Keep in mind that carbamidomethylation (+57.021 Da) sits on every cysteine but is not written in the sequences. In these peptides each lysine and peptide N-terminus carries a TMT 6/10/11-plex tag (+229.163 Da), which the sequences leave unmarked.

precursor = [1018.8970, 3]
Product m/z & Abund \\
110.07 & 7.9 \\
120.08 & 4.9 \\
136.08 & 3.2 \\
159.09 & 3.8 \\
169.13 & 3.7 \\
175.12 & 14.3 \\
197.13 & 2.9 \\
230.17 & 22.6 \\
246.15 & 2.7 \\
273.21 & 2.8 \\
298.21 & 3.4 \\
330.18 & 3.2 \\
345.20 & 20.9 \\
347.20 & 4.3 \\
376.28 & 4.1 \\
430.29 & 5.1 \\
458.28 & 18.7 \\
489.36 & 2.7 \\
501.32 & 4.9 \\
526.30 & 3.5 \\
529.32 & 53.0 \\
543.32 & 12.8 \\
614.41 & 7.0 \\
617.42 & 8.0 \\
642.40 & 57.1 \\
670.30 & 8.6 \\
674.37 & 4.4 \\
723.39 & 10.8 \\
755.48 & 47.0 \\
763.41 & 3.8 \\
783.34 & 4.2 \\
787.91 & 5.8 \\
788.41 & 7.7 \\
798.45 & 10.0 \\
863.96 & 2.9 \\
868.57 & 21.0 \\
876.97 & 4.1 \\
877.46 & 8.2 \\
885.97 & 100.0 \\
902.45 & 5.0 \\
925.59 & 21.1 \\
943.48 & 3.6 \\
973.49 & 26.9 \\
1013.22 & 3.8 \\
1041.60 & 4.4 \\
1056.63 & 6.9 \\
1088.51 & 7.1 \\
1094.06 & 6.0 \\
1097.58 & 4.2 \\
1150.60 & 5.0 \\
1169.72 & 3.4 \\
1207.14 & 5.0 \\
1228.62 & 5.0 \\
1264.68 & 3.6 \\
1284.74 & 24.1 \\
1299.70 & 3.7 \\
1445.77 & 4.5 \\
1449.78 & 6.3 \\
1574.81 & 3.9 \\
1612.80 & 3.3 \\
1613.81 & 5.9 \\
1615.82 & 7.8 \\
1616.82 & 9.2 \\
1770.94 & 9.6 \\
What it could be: {"DLAILLGMLDPVEKDANNMPVTAR": 0.99}
Elemental formula: C128[13C]8H230N32[15N]2O40S2
Monoisotopic mass: 3053.6659 Da
Share of listed intensity explained: 85%
Backbone bonds with an ion: 21 of 23
Taxon: Mus musculus
Precursor neutral mass: 3053.669 Da
Marked peaks: 169.13 is PV-CO internal; 175.12 is y1+; 197.13 is PV internal; 230.17 is whole tag; 246.15 is y2+; 298.21 is LAI internal; 330.18 is y3-NH3+; 345.20 is b1+; 347.20 is y3+; 430.29 is a2+; 458.28 is b2+; 501.32 is a3+; 526.30 is y5-NH3+; 529.32 is b3+; 543.32 is y5+; 614.41 is a4+; 642.40 is b4+; 674.37 is y6+; 723.39 is y11++; 755.48 is b5+; 787.91 is y12++; 788.41 is y7+; 798.45 is PVEKD internal; 868.57 is b6+; 876.97 is y14-H2O++; 877.46 is y14-NH3++; 885.97 is y14++; 902.45 is y8+; 925.59 is b7+; 943.48 is y15++; 973.49 is y9+; 1013.22 is precursor-NH3+++; 1041.60 is b15++; 1056.63 is b8+; 1088.51 is y10+; 1094.06 is y18++; 1150.60 is y19++; 1169.72 is b9+; 1207.14 is y20++; 1284.74 is b10+; 1445.77 is y11+; 1574.81 is y12+; 1770.94 is y14+

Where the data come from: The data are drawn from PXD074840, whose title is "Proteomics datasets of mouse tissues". Biological source: Mus musculus. Experimental condition: strain: C57BL/6N; sex: male and female mixed in TMT set. Cleaved with trypsin. Mass spectrometer Orbitrap Exploris 240, fragmentation HCD.